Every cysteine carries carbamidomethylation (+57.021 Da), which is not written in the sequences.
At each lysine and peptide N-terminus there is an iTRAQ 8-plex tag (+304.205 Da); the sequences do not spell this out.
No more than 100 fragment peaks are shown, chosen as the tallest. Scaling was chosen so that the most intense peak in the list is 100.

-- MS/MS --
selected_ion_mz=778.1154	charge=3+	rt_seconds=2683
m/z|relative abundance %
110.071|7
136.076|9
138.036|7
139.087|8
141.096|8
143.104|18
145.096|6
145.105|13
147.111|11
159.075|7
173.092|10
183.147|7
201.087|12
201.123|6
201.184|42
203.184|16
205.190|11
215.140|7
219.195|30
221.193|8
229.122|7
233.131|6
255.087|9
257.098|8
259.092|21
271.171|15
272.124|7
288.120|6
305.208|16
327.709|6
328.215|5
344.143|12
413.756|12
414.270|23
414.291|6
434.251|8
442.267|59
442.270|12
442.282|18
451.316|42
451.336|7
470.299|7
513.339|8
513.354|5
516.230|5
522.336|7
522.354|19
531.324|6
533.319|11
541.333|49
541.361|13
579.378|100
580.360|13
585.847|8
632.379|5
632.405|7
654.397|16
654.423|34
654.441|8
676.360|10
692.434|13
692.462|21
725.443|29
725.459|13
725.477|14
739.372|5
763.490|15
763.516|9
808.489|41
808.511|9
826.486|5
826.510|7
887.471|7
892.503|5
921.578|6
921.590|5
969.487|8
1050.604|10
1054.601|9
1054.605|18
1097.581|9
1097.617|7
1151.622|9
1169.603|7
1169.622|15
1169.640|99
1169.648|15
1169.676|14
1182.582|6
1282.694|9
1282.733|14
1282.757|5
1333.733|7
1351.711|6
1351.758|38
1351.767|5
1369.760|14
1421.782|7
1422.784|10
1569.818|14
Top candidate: HVLATLDDLSAEALGAK - firm, 99%
Calculated monoisotopic mass: 2331.3259 Da
Precursor error: -0.7 ppm
Intensity explained: 42%
Bond coverage: 15 of 16
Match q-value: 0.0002
Precursor neutral mass: 2331.324 Da
Stretches of unproven order: A11-E12
Ion assignments: {"451.316": "y1", "522.354": "y2", "579.378": "y3", "692.462": "y4", "763.490": "y5", "1050.604": "y8", "442.270": "b1", "541.333": "b2", "271.171": "b2++", "654.423": "b3", "725.459": "b4", "826.510": "b5", "413.756": "b5++", "470.299": "b6++", "1054.605": "b7", "1169.648": "b8", "1282.733": "b9", "1369.760": "b10", "1569.818": "b12", "808.489": "b5-H2O", "921.578": "b6-H2O", "1151.622": "b8-H2O", "1351.758": "b10-H2O", "1422.784": "b11-H2O", "414.270": "a1", "513.339": "a2", "272.124": "int(AEA)", "288.120": "int(SAE)", "344.143": "int(LDD)", "110.071": "immonium H"}

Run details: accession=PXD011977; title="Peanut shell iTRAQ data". The sample is from Arachis hypogaea. The sample: run type: fraction series; material: shell; extract: high-pH reversed-phase peptide fraction; itraq channels: mixed treatment conditions. Proteins were cut into peptides with trypsin. Measured on TripleTOF 5600.